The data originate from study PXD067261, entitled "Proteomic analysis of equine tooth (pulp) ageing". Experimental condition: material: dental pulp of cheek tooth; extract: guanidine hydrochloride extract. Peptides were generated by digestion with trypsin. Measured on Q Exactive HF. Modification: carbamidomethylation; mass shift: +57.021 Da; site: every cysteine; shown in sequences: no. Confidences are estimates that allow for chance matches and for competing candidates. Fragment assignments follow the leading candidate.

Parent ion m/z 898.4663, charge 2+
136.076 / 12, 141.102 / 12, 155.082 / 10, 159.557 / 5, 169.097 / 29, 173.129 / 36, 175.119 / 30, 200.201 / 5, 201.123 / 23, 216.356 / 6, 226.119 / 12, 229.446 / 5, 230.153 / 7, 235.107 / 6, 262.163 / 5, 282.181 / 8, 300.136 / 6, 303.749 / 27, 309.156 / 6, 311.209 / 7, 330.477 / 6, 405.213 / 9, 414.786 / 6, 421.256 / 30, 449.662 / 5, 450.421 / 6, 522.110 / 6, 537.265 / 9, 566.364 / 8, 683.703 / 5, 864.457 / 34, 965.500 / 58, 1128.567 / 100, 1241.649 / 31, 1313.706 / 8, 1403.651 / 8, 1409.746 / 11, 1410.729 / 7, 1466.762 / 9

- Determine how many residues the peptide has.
  17 residues in total.

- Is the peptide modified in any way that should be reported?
  None to report.

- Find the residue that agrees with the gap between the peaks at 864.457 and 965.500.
  The gap amounts to 101.043; the matching residue is threonine (T) at residue mass 101.048.

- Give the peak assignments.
  immonium Y = 136.08 | internal PA-CO = 141.10 | internal GP = 155.08 | internal PA = 169.10 | a2 = 173.13 | y1 = 175.12 | b2 = 201.12 | internal GPA = 226.12 | internal PAL = 282.18 | y3 = 421.26 | b6-H2O = 537.27 | y8 = 864.46 | y9 = 965.50 | y10 = 1128.57 | y11 = 1241.65 | y13 = 1409.75 | y14 = 1466.76

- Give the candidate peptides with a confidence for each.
  SLEGPALYTGSALDFVR
Probability correct: 99%

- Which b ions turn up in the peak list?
  b2.

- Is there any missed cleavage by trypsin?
  The peptide contains none.